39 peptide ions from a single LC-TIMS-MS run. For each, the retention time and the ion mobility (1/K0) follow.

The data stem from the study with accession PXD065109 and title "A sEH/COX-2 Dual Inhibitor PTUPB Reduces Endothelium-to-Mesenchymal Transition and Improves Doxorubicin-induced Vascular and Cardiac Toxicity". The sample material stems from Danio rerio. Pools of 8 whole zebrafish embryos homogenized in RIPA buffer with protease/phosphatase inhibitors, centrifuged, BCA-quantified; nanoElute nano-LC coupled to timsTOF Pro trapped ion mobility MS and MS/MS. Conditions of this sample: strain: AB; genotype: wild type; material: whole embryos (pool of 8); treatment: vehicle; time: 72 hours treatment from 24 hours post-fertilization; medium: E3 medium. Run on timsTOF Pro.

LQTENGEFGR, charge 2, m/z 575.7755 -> 1/K0 0.872, RT 52.0 min
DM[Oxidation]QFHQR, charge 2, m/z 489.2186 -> 1/K0 0.792, RT 15.7 min
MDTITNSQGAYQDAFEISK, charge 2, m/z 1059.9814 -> 1/K0 1.161, RT 61.7 min
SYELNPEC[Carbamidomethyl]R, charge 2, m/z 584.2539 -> 1/K0 0.860, RT 52.3 min
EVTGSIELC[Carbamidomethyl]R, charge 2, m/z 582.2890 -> 1/K0 0.851, RT 54.5 min
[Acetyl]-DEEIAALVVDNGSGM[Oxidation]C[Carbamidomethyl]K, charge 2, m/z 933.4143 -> 1/K0 1.163, RT 54.5 min
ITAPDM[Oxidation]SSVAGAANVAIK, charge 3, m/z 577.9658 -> 1/K0 0.869, RT 54.8 min
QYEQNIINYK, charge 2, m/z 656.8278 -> 1/K0 0.950, RT 54.5 min
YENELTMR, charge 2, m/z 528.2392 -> 1/K0 0.852, RT 54.7 min
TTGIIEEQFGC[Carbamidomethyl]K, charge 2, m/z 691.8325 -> 1/K0 0.932, RT 61.0 min
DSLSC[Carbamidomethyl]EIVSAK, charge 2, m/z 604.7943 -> 1/K0 0.899, RT 52.8 min
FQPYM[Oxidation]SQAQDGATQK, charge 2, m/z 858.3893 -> 1/K0 1.031, RT 49.8 min
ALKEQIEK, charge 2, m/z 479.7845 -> 1/K0 0.792, RT 20.5 min
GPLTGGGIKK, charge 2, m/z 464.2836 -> 1/K0 0.809, RT 22.0 min
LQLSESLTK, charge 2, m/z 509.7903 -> 1/K0 0.814, RT 61.3 min
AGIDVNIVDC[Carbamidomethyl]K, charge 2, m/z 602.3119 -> 1/K0 0.875, RT 61.0 min
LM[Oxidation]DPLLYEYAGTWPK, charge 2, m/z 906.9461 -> 1/K0 1.070, RT 50.3 min
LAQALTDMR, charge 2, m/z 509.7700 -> 1/K0 0.813, RT 61.7 min
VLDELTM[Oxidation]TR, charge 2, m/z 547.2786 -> 1/K0 0.849, RT 57.6 min
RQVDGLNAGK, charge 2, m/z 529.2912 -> 1/K0 0.816, RT 19.7 min
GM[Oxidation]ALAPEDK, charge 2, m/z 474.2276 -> 1/K0 0.780, RT 20.9 min
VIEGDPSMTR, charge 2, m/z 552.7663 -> 1/K0 0.824, RT 51.9 min
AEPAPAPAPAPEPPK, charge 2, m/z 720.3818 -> 1/K0 0.945, RT 49.7 min
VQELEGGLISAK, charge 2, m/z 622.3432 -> 1/K0 0.906, RT 62.1 min
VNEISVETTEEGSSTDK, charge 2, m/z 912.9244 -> 1/K0 1.065, RT 49.9 min
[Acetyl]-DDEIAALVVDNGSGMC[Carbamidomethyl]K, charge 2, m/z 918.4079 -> 1/K0 1.150, RT 57.4 min
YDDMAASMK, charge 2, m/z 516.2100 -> 1/K0 0.801, RT 52.2 min
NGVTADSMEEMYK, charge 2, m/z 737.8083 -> 1/K0 0.968, RT 54.8 min
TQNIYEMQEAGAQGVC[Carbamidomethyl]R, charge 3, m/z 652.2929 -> 1/K0 0.893, RT 52.4 min
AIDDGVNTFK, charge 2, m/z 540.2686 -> 1/K0 0.829, RT 54.3 min
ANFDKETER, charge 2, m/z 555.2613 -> 1/K0 0.838, RT 18.7 min
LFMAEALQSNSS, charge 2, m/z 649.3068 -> 1/K0 0.928, RT 53.6 min
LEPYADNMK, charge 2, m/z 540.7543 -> 1/K0 0.845, RT 52.7 min
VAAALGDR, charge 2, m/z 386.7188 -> 1/K0 0.722, RT 21.9 min
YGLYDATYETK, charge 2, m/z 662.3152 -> 1/K0 0.927, RT 59.2 min
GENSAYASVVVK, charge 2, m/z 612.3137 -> 1/K0 0.910, RT 53.2 min
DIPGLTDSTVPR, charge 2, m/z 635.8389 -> 1/K0 0.912, RT 59.8 min
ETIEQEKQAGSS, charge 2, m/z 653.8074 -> 1/K0 0.889, RT 18.6 min
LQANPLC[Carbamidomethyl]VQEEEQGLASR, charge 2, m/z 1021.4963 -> 1/K0 1.135, RT 60.5 min